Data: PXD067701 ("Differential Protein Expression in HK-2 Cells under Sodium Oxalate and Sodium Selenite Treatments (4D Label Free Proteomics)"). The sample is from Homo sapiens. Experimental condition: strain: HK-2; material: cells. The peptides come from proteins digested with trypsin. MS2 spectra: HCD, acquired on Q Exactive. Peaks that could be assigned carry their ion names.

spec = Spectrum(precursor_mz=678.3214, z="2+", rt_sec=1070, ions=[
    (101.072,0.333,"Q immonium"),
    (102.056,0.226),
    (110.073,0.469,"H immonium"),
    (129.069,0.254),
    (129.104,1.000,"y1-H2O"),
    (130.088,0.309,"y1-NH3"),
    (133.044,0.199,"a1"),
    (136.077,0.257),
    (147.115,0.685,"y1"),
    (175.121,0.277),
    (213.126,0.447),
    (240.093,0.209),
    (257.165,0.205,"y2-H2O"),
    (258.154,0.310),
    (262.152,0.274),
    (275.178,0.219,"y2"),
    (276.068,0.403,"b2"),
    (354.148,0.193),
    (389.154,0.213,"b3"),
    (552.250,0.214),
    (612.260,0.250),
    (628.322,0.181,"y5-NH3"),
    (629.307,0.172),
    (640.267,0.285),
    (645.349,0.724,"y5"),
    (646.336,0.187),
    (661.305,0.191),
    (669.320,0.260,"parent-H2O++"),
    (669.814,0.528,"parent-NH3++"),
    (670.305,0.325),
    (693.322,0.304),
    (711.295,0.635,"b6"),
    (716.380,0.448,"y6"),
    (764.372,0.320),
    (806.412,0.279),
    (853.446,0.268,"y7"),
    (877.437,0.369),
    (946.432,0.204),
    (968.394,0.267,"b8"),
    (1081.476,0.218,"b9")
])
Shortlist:
1. C(cam)DLNHAPC(cam)IQK (99%)
Elemental formula: C55H90N18O18S2 | Monoisotopic mass: 1354.6122 Da | Mass error: +11.8 ppm | Source protein: Endoplasmic reticulum aminopeptidase 2 (ERAP2, Q6P179) | Protein positions: 759-769 | Species: Homo sapiens | Peptide ends: one end was not made by the enzyme | Order not shown by the fragments: C1-D2, P7-C8